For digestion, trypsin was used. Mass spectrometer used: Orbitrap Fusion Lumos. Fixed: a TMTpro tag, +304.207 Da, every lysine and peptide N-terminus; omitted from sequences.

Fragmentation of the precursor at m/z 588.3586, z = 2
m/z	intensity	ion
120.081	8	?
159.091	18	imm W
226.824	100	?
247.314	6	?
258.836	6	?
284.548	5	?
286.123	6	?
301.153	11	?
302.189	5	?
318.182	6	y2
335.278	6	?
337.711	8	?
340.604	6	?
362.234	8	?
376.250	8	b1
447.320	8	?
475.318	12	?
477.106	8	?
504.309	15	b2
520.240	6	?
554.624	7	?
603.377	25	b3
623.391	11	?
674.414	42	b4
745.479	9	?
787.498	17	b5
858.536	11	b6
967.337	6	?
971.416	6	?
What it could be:
1. AQVALAWL (confident, 99%)
Chemical formula: C50[13C]7H91N11[15N]2O13
Calculated monoisotopic mass: 1174.7035 Da
Precursor error: -0.7 ppm
Backbone bonds with an ion: 6 of 7
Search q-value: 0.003
Residues whose order the peaks leave open: W7-L8